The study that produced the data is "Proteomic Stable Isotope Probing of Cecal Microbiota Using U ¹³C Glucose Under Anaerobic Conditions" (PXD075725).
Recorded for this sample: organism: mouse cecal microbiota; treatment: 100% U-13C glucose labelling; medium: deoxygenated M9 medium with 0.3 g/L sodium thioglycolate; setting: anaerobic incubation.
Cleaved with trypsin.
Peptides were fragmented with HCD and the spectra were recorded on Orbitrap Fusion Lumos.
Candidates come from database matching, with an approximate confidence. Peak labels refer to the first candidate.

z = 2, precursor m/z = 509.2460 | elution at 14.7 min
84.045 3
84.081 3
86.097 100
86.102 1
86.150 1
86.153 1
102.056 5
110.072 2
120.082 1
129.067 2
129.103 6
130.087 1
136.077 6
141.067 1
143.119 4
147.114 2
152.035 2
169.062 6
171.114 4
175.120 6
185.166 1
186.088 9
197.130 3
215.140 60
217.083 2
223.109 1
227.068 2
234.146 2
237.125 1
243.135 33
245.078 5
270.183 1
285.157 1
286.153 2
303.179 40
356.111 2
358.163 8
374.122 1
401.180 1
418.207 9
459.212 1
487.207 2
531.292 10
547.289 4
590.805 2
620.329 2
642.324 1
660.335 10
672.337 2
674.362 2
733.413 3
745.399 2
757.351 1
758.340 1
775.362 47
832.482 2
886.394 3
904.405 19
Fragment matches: 86.097 is immonium L/I, 215.140 is a(2), 775.362 is y(6), 303.179 is y(2), 243.135 is b(2), 904.405 is y(7), 660.335 is y(5), 531.292 is y(4), 418.207 is y(3), 358.163 is b(3), 175.120 is y(1), 245.078 is internal ED, 102.056 is immonium E, 886.394 is y(7)-H2O, 84.045 is immonium E-H2O, 286.153 is y(2)-NH3, 487.207 is b(4), 227.068 is internal ED-H2O, 217.083 is internal ED-CO, 356.111 is internal EDE-H2O, 374.122 is internal EDE, 401.180 is y(3)-NH3, 758.340 is y(6)-NH3, 642.324 is y(5)-H2O, 459.212 is a(4), 757.351 is y(6)-H2O
Match: IEDELDQR, near certain
Mods: none | Elemental formula: C41H68N12O18 | Monoisotopic mass: 1016.4775 Da | Mass error: -0.0 ppm | Intensity explained: 82%